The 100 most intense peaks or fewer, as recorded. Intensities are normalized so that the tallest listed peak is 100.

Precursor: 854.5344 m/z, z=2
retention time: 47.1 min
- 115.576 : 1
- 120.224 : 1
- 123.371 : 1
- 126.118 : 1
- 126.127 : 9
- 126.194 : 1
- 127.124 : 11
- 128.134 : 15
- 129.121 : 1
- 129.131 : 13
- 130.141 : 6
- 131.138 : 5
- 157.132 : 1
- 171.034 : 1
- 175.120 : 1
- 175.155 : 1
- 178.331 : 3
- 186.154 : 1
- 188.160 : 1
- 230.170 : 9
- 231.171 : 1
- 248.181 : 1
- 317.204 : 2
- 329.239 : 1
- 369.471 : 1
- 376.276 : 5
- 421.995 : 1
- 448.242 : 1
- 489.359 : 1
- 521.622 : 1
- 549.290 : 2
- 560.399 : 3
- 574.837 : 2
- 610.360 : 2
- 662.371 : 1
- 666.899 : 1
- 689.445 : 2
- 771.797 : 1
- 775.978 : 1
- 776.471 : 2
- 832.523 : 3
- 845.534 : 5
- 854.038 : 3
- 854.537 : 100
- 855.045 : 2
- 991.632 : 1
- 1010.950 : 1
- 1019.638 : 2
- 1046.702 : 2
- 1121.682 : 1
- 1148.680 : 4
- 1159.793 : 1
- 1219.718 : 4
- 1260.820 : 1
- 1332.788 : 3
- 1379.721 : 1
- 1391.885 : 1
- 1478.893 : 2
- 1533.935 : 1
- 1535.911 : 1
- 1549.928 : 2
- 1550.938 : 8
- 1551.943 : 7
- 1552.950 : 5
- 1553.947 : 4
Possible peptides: {"[TMT6plex]-SMTLK[TMT6plex]EAIK[TMT6plex]": "very strong"}
Modified residues: a TMT 6/10/11-plex tag on the N-terminus, a TMT 6/10/11-plex tag on K5 and a TMT 6/10/11-plex tag on K9 | Formula: C68[13C]12H141N14[15N]3O20S | Explained intensity: 80% | Bonds covered: 8 of 8 | Protein: Proteasome subunit alpha type-5 (PSMA5, P28066) | Taxon: Homo sapiens | Measured neutral mass: 1707.054 Da
Ions assigned: 126.118 reporter, 126.127 reporter, 127.124 reporter, 128.134 reporter, 129.131 reporter, 130.141 reporter, 131.138 reporter, 230.170 tag ion, 231.171 tag ion M+1, 317.204 b1, 376.276 y1, 448.242 b2, 489.359 y2, 549.290 b3, 560.399 y3, 574.837 b6^2+, 610.360 b7^2+, 662.371 b4, 666.899 b8^2+, 689.445 y4, 845.534 parent-H2O^2+, 854.537 parent^2+, 855.045 parent^2+ M+1, 991.632 a5, 1019.638 b5, 1046.702 y5, 1148.680 b6, 1159.793 y6, 1219.718 b7, 1260.820 y7, 1332.788 b8, 1391.885 y8

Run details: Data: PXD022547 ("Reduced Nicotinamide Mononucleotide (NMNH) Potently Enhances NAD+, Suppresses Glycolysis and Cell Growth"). In terms of species, the sample is from Homo sapiens. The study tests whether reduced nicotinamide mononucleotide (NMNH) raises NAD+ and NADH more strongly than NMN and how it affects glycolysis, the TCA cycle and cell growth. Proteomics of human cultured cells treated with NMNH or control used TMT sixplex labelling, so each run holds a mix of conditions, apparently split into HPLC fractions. Sample conditions: material: cultured cells. Digestion of the proteins employed trypsin. Fragmentation: HCD; instrument: Orbitrap Fusion Lumos.